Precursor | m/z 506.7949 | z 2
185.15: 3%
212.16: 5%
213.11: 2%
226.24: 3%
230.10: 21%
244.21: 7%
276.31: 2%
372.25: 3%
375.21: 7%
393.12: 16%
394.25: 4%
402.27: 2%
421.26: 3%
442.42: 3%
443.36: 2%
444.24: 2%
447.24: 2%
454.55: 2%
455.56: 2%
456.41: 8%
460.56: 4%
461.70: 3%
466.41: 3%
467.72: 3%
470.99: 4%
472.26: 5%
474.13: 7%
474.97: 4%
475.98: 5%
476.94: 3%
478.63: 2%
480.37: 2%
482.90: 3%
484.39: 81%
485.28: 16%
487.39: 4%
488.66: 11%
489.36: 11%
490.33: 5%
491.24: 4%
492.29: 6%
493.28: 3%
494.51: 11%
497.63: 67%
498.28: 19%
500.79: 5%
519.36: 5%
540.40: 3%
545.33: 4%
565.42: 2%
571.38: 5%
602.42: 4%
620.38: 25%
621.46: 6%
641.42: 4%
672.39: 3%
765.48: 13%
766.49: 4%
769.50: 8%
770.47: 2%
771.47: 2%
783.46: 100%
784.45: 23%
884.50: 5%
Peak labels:
- 244.21: y2
- 372.25: y3
- 519.36: y4
- 620.38: y5
- 783.46: y6
- 456.41: y7++
- 230.10: b2
- 393.12: b3
- 641.42: b5
- 769.50: b6
- 602.42: y5-H2O
- 765.48: y6-H2O
- 212.16: b2-H2O
- 375.21: b3-H2O
- 497.63: p-H2O++
- 394.25: b3 isotope
- 621.46: y5 isotope
- 770.47: b6 isotope
- 784.45: y6 isotope
Suggested sequence: TKYTFKPK (99%)
Molecular formula: C49H77N11O12
Precursor error: -0.1 ppm
Protein: UPF0637 protein NWMN_0972 (NWMN_0972, A6QFW2)
Taxon: Staphylococcus aureus

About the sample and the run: Organism of origin: Staphylococcus aureus subsp. aureus str. Newman. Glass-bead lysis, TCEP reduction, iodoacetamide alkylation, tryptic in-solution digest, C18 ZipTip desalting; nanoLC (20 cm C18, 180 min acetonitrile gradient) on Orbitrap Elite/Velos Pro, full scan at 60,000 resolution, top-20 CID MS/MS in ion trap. Sample conditions: strain: Newman; material: cells; medium: chemically defined medium without methionine; treatment: methionine addition after methionine deprivation; dose: 10 mM methionine; time: 60 min after methionine addition; method: Orbitrap Elite, label-free. The protease here was trypsin. The data were collected using CID fragmentation. Low-resolution MS/MS; allow 0.5 m/z on fragment masses.